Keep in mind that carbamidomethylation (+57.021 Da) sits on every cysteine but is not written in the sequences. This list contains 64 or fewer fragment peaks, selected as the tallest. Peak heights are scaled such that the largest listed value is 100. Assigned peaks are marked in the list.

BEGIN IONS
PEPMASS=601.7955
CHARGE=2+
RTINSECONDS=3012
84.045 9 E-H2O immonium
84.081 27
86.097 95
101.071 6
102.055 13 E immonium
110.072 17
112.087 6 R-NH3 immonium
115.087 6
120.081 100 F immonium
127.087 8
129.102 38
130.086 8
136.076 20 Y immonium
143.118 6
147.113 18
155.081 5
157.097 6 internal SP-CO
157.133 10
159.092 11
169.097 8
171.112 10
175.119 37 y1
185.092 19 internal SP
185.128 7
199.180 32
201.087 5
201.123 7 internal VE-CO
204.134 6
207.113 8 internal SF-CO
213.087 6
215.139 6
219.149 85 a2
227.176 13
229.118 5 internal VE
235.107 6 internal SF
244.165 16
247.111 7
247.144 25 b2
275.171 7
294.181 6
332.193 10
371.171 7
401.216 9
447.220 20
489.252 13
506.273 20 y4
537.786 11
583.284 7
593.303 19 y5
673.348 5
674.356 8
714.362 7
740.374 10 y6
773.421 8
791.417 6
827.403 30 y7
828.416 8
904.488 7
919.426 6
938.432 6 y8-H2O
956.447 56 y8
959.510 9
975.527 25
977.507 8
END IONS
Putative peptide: FVESFSPYAR - very high
Theoretical neutral mass: 1201.5768 Da | Mass error: -0.3 ppm | Cleavages seen: 6 of 9 | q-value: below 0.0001 | Source protein: UvrABC system protein A (uvrA, Q1D9R5) | Species: Myxococcus xanthus | Residues whose order the peaks leave open: F1-V2, P7-A9

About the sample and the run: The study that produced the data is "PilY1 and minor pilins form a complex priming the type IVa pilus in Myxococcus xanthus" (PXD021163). In terms of species, the sample is from Myxococcus xanthus DK 1622. The digest was prepared with trypsin. Note that the instrument was Q Exactive.